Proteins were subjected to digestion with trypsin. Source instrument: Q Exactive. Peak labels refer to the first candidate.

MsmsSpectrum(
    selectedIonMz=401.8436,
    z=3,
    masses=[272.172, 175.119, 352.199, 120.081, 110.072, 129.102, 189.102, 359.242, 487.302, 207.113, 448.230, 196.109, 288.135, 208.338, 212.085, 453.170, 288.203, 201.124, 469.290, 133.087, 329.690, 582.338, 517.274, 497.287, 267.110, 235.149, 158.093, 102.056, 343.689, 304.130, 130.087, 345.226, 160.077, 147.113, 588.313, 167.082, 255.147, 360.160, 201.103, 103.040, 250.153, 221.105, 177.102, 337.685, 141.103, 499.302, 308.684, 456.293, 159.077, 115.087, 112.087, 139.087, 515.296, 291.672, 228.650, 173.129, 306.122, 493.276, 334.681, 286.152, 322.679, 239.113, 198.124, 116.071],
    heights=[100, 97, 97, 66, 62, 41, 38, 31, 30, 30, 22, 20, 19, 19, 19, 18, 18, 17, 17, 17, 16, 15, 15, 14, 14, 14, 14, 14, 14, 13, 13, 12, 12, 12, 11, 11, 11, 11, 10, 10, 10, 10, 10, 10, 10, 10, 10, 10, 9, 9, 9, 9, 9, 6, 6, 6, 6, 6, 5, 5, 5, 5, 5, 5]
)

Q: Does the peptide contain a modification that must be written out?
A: Yes, report phosphorylation on S7.

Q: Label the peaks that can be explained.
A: {"y1 +R": 175.12, "y2 +L": 288.20, "y3 +A": 359.24, "y4 +P": 456.29, "y4^2": 228.65, "b2 +HE": 267.11, "b4 +GE": 453.17, "y1-17": 158.09, "y6-98": 582.34, "y6-98^2": 291.67, "b3-18": 306.12, "a2": 239.11, "imm E": 102.06, "imm H": 110.07, "imm R-17": 112.09}

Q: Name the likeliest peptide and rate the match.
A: HEGEAGS[+79.9663]PALR, 99%

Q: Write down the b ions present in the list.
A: b2 and b4.

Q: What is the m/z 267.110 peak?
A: For m/z 267.110, the assignment is b2: the first 2 residues (HE), charge 1+.

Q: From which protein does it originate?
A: Protein phosphatase PP1 regulatory subunit sds22 (NCU08385, Q7SD66), residues 32 to 42.